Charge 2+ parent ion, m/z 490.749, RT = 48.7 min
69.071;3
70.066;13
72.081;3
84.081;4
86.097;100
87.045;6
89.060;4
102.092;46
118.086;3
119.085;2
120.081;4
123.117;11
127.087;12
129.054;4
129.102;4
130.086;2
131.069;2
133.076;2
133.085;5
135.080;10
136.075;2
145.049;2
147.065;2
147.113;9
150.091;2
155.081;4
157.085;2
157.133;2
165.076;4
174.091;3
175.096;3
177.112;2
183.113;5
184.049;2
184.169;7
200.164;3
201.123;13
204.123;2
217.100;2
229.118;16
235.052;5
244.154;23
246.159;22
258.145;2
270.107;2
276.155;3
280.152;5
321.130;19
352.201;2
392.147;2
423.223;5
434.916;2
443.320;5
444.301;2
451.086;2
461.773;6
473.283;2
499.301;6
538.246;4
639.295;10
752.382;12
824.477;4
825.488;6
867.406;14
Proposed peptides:
* IDLTDFEK	almost certain
Elemental formula: C44H69N9O16; Calculated mass: 979.4862 Da; Share of listed intensity explained: 42%; Bonds covered: 7 of 7; Measured neutral mass: 979.483 Da; Residues whose order the peaks leave open: none
Interpreted peaks: y1 (147.113) | y2 (276.155) | y3 (423.223) | y4 (538.246) | y5 (639.295) | y6 (752.382) | y7 (867.406) | b2 (229.118) | y1-H2O (129.102) | y1-NH3 (130.086) | y2-H2O (258.145) | a2 (201.123) | int. DFE (392.147) | imm(K-NH3) (84.081) | imm(L/I) (86.097) | imm(F) (120.081)

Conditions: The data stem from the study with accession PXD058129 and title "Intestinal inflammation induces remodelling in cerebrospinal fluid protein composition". This sample is of Mus musculus origin. Proteins were cut into peptides with trypsin. Measurements were performed with Q Exactive as the instrument.